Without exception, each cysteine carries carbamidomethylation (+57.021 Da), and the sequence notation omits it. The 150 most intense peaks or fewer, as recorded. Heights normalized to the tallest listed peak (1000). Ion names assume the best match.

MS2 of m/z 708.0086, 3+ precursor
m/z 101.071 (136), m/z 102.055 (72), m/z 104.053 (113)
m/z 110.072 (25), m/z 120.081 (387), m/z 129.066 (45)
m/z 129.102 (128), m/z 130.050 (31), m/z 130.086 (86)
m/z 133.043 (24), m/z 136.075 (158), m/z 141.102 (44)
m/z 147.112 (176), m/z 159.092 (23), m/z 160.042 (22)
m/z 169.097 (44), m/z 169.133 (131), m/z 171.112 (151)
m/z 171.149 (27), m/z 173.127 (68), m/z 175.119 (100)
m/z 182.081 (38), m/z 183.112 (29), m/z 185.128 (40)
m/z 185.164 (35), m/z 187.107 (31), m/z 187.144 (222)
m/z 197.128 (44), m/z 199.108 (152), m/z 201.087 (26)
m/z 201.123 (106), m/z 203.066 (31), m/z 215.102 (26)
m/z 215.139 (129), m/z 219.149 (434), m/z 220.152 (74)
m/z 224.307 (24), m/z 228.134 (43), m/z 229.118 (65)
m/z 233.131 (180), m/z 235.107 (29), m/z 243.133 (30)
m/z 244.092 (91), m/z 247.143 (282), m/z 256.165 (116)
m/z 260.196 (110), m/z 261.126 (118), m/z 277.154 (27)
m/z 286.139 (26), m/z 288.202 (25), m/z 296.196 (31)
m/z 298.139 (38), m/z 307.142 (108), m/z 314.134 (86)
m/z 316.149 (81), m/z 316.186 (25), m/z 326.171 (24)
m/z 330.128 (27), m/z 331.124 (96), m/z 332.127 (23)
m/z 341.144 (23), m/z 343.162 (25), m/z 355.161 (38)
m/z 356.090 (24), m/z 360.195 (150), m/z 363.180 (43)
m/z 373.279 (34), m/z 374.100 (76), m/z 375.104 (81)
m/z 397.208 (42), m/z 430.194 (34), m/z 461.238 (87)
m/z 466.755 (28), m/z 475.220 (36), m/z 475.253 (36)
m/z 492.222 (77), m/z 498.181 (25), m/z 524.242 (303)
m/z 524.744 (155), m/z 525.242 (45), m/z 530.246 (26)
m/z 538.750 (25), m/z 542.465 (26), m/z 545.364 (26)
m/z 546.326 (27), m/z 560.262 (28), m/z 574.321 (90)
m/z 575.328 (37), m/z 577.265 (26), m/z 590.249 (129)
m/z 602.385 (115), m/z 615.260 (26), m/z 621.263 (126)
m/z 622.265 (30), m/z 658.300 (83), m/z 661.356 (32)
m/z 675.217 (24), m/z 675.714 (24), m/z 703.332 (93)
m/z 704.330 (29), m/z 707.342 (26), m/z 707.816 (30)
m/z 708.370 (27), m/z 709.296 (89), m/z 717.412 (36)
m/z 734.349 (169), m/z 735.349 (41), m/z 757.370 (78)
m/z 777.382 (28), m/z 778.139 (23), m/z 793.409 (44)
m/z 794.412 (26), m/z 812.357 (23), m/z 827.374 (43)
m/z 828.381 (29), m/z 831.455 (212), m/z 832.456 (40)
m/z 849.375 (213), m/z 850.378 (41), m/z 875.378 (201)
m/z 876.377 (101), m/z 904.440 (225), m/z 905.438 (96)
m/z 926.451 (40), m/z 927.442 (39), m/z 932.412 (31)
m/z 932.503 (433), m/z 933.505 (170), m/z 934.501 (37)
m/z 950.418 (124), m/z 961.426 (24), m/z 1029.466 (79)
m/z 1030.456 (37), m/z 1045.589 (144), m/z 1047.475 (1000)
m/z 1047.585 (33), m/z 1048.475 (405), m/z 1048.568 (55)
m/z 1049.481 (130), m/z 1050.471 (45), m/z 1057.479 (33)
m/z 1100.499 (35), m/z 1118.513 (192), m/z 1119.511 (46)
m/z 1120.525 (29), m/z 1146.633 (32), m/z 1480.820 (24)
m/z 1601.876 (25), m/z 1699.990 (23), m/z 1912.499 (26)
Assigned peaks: 175.119 [y1]; 363.180 [y3]; 492.222 [y4]; 621.263 [y5]; 734.349 [y6]; 849.375 [y7]; 950.418 [y8]; 1047.475 [y9]; 524.242 [y9²⁺]; 1118.513 [y10]; 247.143 [b2]; 461.238 [b4]; 574.321 [b5]; 661.356 [b6]; 904.440 [b8]; 932.412 [y8-H2O]; 1029.466 [y9-H2O]; 1030.456 [y9-NH3]; 1100.499 [y10-H2O]; 219.149 [a2]; 546.326 [a5]; 141.102 [internal AP-CO]; 169.097 [internal AP]; 171.112 [internal VA]; 173.127 [internal LS-CO]; 183.112 [internal LS-H2O]; 187.107 [internal VD-CO]; 199.108 [internal PT]; 201.123 [internal LS]; 203.066 [internal SD]; 215.102 [internal VD]; 215.139 [internal IE-CO]; 228.134 [internal QV]; 229.118 [internal DL]; 243.133 [internal IE]; 244.092 [internal DQ]; 298.139 [internal DLS-H2O]; 314.134 [internal PTD]; 316.149 [internal DLS]; 331.124 [internal SDQ]; 343.162 [internal DQV]; 430.194 [internal SDQV]; 101.071 [Imm-Q]; 102.055 [Imm-E]; 104.053 [Imm-M]; 120.081 [Imm-F]; 220.152 [a2 13C]; 332.127 [internal SDQ 13C]; 524.744 [y9²⁺ 13C]; 525.242 [y9²⁺ 13C2]; 575.328 [b5 13C]; 622.265 [y5 13C]; 735.349 [y6 13C]; 850.378 [y7 13C]; 905.438 [b8 13C]; 1048.475 [y9 13C]; 1049.481 [y9 13C2]; 1119.511 [y10 13C]
Hits:
  FVVDLSDQVAPTDIEEGMR as its M+1 isotope - highly likely
Mods: none
Protein's organism: Homo sapiens
Precursor neutral mass: 2121.004 Da (M+1 peak)

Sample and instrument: Taxon: Homo sapiens. Sample details: method: strong cation exchange fractionation; extract: strong cation exchange peptide fraction; fraction: SCX fraction 3. Proteolysis was carried out with trypsin. Method used for fragmentation: HCD.